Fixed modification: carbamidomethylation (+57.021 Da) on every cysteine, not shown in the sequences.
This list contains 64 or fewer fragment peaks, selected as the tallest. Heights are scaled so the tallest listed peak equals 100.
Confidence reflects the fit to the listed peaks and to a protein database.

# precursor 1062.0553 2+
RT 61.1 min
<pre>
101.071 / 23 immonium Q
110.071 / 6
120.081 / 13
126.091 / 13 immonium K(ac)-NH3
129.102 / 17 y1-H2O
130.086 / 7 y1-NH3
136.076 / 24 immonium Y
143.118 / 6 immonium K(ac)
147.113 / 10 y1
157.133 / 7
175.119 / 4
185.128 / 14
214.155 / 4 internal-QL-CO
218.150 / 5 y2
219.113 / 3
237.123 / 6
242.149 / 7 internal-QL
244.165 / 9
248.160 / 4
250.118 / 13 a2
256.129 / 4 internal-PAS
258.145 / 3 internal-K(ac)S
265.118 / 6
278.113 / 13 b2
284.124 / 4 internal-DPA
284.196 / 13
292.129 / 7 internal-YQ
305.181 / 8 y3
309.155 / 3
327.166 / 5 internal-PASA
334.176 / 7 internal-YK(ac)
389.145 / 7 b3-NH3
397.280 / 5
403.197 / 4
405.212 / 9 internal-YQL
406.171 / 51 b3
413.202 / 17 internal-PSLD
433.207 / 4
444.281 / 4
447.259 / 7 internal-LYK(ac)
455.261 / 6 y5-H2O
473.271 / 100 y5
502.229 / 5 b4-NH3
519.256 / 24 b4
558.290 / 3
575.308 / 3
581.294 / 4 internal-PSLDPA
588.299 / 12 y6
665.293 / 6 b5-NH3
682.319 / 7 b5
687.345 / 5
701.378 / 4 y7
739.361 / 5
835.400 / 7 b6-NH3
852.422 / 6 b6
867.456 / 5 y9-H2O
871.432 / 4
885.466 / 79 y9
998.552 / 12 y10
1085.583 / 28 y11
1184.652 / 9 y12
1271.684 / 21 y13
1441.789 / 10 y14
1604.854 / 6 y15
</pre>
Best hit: NYQLYK(ac)SVSLPSLDPASAK
Assignment confidence: 90%
Modifications: acetylation on K6
Molecular formula: C96H151N23O31
Calculated mass: 2122.0946 Da
Error: +0.7 ppm
Explained intensity: 83%
Backbone bonds with an ion: 15 of 18
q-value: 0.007
Source protein: Apolipoprotein B-100 (APOB, P04114)
Location: 636-654
Measured neutral mass: 2122.096 Da
Order not shown by the fragments: N1-Y2, P11-S12, P15-A16

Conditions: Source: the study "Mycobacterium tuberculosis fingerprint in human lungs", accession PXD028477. The study covers Homo sapiens and Mycobacterium tuberculosis H37Rv. Conditions of this sample: material: exhaled breath condensate; extract: total protein, trypsin digest. The peptides result from digestion with trypsin. Source instrument: Q Exactive HF-X.